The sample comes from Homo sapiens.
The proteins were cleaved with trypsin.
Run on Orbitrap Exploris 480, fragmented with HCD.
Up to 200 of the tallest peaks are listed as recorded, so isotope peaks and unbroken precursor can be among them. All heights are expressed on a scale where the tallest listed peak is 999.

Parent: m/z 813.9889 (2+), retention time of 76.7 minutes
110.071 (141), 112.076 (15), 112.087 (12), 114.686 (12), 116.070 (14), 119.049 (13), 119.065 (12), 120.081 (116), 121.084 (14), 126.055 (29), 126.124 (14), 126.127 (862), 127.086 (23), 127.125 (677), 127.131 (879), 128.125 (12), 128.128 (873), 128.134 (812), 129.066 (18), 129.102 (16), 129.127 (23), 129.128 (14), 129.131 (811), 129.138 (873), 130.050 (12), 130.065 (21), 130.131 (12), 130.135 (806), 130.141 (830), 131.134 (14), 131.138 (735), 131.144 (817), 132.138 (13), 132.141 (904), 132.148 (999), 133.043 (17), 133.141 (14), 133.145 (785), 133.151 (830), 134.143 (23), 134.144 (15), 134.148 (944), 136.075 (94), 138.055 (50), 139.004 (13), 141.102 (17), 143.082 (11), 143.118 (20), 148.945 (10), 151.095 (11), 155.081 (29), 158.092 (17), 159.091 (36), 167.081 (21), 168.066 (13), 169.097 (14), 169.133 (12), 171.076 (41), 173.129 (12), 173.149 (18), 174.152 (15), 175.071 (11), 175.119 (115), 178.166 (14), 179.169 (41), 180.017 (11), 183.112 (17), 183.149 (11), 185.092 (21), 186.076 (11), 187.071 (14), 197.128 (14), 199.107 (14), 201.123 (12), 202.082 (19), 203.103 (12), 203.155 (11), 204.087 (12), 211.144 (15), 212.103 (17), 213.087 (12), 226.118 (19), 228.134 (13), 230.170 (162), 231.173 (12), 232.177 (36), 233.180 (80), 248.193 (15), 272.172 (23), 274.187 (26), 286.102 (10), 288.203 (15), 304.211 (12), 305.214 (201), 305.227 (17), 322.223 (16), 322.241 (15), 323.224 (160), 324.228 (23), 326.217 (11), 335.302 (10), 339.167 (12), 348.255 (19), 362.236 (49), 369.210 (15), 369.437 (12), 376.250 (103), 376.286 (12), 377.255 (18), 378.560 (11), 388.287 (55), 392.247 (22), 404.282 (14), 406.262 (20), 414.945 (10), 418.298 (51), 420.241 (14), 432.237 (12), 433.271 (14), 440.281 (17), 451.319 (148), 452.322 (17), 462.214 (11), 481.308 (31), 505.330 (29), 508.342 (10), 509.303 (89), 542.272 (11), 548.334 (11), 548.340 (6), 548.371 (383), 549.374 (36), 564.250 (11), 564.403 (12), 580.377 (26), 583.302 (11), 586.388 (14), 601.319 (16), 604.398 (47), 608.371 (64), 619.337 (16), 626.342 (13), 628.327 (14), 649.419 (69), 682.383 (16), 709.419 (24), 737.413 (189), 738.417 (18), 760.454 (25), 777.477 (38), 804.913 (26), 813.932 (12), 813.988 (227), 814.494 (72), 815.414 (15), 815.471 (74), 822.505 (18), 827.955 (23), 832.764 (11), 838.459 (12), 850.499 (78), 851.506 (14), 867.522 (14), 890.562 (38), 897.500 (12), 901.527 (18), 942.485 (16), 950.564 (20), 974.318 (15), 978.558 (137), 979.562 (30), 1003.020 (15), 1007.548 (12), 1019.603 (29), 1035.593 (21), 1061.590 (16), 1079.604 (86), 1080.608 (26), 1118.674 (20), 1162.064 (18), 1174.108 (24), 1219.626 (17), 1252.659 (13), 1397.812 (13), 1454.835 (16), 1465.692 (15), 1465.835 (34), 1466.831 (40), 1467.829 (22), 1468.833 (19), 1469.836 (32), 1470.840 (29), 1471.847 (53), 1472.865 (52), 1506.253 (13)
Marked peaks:
* 451.319 = y1
* 548.371 = y2
* 649.419 = y3
* 777.477 = y4
* 890.562 = y5
* 1019.603 = y6
* 1118.674 = y7
* 362.236 = b1
* 509.303 = b2
* 608.371 = b3
* 737.413 = b4
* 850.499 = b5
* 978.558 = b6
* 1079.604 = b7
* 760.454 = y4-17
* 1061.590 = b7-18
* 481.308 = a2
* 580.377 = a3
* 709.419 = a4
* 822.505 = a5
* 950.564 = a6
* 813.988 = p^2+
* 120.081 = F immonium
* 305.214 = intact tag
* 126.124 = tag reporter
* 126.127 = tag reporter
* 127.125 = tag reporter
* 127.131 = tag reporter
* 128.125 = tag reporter
* 128.128 = tag reporter
* 128.134 = tag reporter
* 129.127 = tag reporter
* 129.128 = tag reporter
* 129.131 = tag reporter
* 129.138 = tag reporter
* 130.131 = tag reporter
* 130.135 = tag reporter
* 130.141 = tag reporter
* 131.134 = tag reporter
* 131.138 = tag reporter
* 131.144 = tag reporter
* 132.138 = tag reporter
* 132.141 = tag reporter
* 132.148 = tag reporter
* 133.141 = tag reporter
* 133.145 = tag reporter
* 133.151 = tag reporter
* 134.143 = tag reporter
* 134.144 = tag reporter
* 134.148 = tag reporter
* 121.084 = F immonium M+1
* 452.322 = y1 M+1
* 549.374 = y2 M+1
* 738.417 = b4 M+1
* 814.494 = p^2+ M+1
* 851.506 = b5 M+1
* 979.562 = b6 M+1
* 1080.608 = b7 M+1
Assignment: [+304.2071]-GFVEIQTPK[+304.2071], secure, 99%
Mods: a TMTpro tag on the N-terminus and a TMTpro tag on K9
Formula: C63[13C]14H125N13[15N]4O20
Monoisotopic mass: 1625.9638 Da
Precursor mass error: -0.3 ppm
Explained intensity: 83%
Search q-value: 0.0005
Organism: Homo sapiens
Stretches of unproven order: none